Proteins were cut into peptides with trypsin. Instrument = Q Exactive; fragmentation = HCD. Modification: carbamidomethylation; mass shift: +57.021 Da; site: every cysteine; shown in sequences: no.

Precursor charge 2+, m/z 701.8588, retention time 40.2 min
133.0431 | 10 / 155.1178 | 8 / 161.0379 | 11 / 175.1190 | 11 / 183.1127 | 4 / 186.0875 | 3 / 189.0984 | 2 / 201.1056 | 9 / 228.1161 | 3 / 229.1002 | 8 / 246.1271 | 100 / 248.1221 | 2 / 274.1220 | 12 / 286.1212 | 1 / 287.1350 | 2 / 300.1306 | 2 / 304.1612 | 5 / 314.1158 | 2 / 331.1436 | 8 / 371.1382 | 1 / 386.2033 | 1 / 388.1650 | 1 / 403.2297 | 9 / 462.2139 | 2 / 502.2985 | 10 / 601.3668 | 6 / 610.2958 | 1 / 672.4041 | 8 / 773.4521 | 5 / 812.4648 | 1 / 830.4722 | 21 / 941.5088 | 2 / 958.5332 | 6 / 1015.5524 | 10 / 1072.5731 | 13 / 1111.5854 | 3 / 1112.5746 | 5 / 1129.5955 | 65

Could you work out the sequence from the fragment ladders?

Precursor at m/z 701.8588 and 2+, hence neutral mass 1401.703 Da.

y series, read from the C-terminus, starting from water plus a proton (19.018):
y1 175.1190: +156.1012 = R
y2 304.1612: +129.0422 = E
y3 403.2297: +99.0685 = V
y4 502.2985: +99.0688 = V
y5 601.3668: +99.0683 = V
y6 672.4041: +71.0373 = A
y7 773.4521: +101.0480 = T
y8 830.4722: +57.0201 = G
y9 958.5332: +128.0610 = Q
y10 1015.5524: +57.0192 = G
y11 1072.5731: +57.0207 = G
y12 1129.5955: +57.0224 = G
The gap from the last y ion to the whole peptide (MH+) is 273.11, which corresponds to a gap consistent with C(+57.02) + L/I, or S + W

b ions in order from the N-terminus, measured from a proton (1.007):
b2 274.1220: +273.1147 = a gap consistent with C(+57.02) + L/I, or S + W
b3 331.1436: +57.0216 = G
b4 388.1650: +57.0214 = G

Putting the steps together: <gap 273.1147>GGGQGTAVVVER. This is not a full sequence.

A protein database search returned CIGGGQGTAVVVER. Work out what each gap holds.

The gap of 273.1147 is C[Carbamidomethyl]I, calculated 273.115.
The peptide's calculated mass is 1401.703 Da.

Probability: 0.99
Annotation: a(1) (133.04) | y(1) (175.12) | int(GQ) (186.09) | a(2) (246.13) | b(2) (274.12) | y(2)-NH3 (287.14) | int(GGGQ) (300.13) | y(2) (304.16) | b(3) (331.14) | y(3)-NH3 (386.20) | b(4) (388.17) | y(3) (403.23) | y(4) (502.30) | y(5) (601.37) | y(6) (672.40) | y(7) (773.45) | y(8)-H2O (812.46) | y(8) (830.47) | y(9)-NH3 (941.51) | y(9) (958.53) | y(10) (1015.55) | y(11) (1072.57) | y(12)-H2O (1111.59) | y(12)-NH3 (1112.57) | y(12) (1129.60)